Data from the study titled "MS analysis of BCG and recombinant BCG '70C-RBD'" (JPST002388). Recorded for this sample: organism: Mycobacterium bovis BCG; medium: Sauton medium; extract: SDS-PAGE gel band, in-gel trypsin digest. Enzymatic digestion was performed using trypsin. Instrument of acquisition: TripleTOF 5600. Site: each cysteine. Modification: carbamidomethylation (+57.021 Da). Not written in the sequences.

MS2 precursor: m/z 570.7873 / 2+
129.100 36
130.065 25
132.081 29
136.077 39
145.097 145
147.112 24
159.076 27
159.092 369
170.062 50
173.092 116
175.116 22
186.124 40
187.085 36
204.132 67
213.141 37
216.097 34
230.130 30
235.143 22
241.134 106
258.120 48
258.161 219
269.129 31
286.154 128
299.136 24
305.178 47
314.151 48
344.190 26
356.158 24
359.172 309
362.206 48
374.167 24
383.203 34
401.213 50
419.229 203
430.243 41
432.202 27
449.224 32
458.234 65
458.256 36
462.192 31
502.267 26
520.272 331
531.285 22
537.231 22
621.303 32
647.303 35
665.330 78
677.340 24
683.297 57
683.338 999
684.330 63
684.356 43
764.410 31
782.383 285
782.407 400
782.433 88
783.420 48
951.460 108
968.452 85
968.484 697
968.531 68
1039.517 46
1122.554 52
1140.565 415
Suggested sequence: TAWVYTGGTGK 99%
Explained intensity: 80%
Residues whose order the peaks leave open: none
Peak identities:
- 129.100: y1-H2O
- 136.077: imm Y
- 145.097: a2
- 147.112: y1
- 159.076: internal TG
- 159.092: imm W
- 173.092: b2
- 186.124: y2-H2O
- 204.132: y2
- 216.097: internal TGG
- 230.130: internal AW-CO
- 258.120: internal AW
- 258.161: internal WV-CO
- 286.154: internal WV
- 305.178: y3
- 344.190: y4-H2O
- 359.172: b3
- 362.206: y4
- 401.213: y5-H2O
- 419.229: y5
- 430.243: a4
- 449.224: internal WVY
- 458.234: b4
- 502.267: y6-H2O
- 520.272: y6
- 621.303: b5
- 665.330: y7-H2O
- 683.338: y7
- 684.330: y7 isotope
- 764.410: y8-H2O
- 782.407: y8
- 783.420: y8 isotope
- 951.460: y9-NH3
- 968.484: y9
- 1039.517: y10
- 1140.565: precursor